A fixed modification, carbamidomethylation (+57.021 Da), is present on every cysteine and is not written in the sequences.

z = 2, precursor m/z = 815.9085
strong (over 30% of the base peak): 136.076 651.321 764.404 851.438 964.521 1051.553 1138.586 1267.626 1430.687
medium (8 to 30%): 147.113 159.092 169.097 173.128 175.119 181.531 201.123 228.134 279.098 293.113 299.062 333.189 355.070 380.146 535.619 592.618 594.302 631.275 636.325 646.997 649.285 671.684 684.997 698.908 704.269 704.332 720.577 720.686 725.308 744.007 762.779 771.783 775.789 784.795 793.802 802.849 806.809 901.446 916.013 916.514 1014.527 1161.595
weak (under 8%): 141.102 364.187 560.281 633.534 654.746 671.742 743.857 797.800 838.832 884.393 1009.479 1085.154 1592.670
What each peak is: 851.44 (y8); 1138.59 (y11); 651.32 (y6); 136.08 (imm. Y); 1051.55 (y10); 764.40 (y7); 1430.69 (y13); 964.52 (y9); 1267.63 (y12); 173.13 (a2); 293.11 (internal YE); 175.12 (y1); 201.12 (b2); 380.15 (internal YES); 649.29 (b6-18); 594.30 (y5); 333.19 (y3); 364.19 (b3)
Best match: SIYESSLSIGNFASR
Probability: 0.99
Modified residues: none
Calculated monoisotopic mass: 1629.7999 Da
Error: +1.6 ppm
Intensity explained: 49%
Species: Homo sapiens

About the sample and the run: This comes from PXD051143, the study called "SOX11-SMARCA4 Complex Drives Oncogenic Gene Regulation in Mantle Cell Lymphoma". Organism(s): Homo sapiens. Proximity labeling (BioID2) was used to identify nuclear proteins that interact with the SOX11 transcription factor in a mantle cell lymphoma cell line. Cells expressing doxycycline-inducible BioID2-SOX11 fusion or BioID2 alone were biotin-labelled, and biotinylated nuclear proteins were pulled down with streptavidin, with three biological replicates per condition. The proteins underwent trypsin digestion. Precursors were fragmented using HCD; instrument: Orbitrap Fusion Lumos.